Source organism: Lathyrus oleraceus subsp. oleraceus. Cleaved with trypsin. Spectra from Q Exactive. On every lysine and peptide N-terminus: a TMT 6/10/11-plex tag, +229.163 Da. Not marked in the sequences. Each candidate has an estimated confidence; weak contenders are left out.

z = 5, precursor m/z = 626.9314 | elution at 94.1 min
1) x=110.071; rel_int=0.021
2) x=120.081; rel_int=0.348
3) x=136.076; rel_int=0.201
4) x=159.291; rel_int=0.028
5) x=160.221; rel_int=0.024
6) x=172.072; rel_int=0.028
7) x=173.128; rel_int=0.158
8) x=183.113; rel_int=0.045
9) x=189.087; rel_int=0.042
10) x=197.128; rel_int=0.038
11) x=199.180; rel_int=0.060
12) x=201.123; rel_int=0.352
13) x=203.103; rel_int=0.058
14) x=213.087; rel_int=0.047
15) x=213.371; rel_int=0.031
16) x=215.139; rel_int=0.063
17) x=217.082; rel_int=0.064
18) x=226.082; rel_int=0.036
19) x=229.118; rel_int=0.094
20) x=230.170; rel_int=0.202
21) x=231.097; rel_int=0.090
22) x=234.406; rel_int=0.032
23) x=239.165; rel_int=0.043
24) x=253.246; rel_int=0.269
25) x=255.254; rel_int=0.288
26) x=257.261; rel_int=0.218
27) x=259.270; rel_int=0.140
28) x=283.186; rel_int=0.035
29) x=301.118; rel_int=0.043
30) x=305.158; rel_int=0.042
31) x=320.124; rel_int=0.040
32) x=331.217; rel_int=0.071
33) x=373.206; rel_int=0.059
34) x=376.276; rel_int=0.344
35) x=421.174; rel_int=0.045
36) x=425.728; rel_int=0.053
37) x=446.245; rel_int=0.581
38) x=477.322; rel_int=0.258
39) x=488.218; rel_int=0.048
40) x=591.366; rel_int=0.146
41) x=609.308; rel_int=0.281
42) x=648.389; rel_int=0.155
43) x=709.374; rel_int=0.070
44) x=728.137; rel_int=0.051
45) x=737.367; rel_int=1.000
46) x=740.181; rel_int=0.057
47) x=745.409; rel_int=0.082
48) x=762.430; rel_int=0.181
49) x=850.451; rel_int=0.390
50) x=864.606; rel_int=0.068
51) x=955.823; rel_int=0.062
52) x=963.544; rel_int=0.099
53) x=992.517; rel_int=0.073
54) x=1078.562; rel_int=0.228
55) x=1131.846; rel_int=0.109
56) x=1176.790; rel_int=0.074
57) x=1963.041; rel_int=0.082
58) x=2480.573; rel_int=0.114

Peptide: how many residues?
Residue count: 24.

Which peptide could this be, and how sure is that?
TDYQLIDISEDGFVSLLTENGNTK
Confidence in the match: 0.99

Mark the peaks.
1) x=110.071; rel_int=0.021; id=?
2) x=120.081; rel_int=0.348; id=immonium F
3) x=136.076; rel_int=0.201; id=immonium Y
4) x=159.291; rel_int=0.028; id=?
5) x=160.221; rel_int=0.024; id=?
6) x=172.072; rel_int=0.028; id=int. NG
7) x=173.128; rel_int=0.158; id=int. IS-CO
8) x=183.113; rel_int=0.045; id=int. IS-H2O
9) x=189.087; rel_int=0.042; id=int. SE-CO
10) x=197.128; rel_int=0.038; id=int. LT-H2O
11) x=199.180; rel_int=0.060; id=?
12) x=201.123; rel_int=0.352; id=int. IS
13) x=203.103; rel_int=0.058; id=int. TE-CO
14) x=213.087; rel_int=0.047; id=int. TE-H2O
15) x=213.371; rel_int=0.031; id=?
16) x=215.139; rel_int=0.063; id=int. LT
17) x=217.082; rel_int=0.064; id=int. SE
18) x=226.082; rel_int=0.036; id=?
19) x=229.118; rel_int=0.094; id=int. ID
20) x=230.170; rel_int=0.202; id=intact tag
21) x=231.097; rel_int=0.090; id=int. TE
22) x=234.406; rel_int=0.032; id=?
23) x=239.165; rel_int=0.043; id=y2 2+
24) x=253.246; rel_int=0.269; id=?
25) x=255.254; rel_int=0.288; id=?
26) x=257.261; rel_int=0.218; id=?
27) x=259.270; rel_int=0.140; id=?
28) x=283.186; rel_int=0.035; id=?
29) x=301.118; rel_int=0.043; id=?
30) x=305.158; rel_int=0.042; id=?
31) x=320.124; rel_int=0.040; id=int. DGF
32) x=331.217; rel_int=0.071; id=b1
33) x=373.206; rel_int=0.059; id=y5-NH3 2+
34) x=376.276; rel_int=0.344; id=y1
35) x=421.174; rel_int=0.045; id=?
36) x=425.728; rel_int=0.053; id=?
37) x=446.245; rel_int=0.581; id=b2
38) x=477.322; rel_int=0.258; id=y2
39) x=488.218; rel_int=0.048; id=?
40) x=591.366; rel_int=0.146; id=y3
41) x=609.308; rel_int=0.281; id=b3
42) x=648.389; rel_int=0.155; id=y4
43) x=709.374; rel_int=0.070; id=a4
44) x=728.137; rel_int=0.051; id=?
45) x=737.367; rel_int=1.000; id=b4
46) x=740.181; rel_int=0.057; id=?
47) x=745.409; rel_int=0.082; id=y5-NH3
48) x=762.430; rel_int=0.181; id=y5
49) x=850.451; rel_int=0.390; id=b5
50) x=864.606; rel_int=0.068; id=?
51) x=955.823; rel_int=0.062; id=?
52) x=963.544; rel_int=0.099; id=?
53) x=992.517; rel_int=0.073; id=y7
54) x=1078.562; rel_int=0.228; id=b7
55) x=1131.846; rel_int=0.109; id=?
56) x=1176.790; rel_int=0.074; id=?
57) x=1963.041; rel_int=0.082; id=?
58) x=2480.573; rel_int=0.114; id=?

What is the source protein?
Eukaryotic translation initiation factor 5A (KIW84_041609, A0A9D4XAK2, Pisum sativum), residues 89 to 112; it is shared, with other genes numbering 1.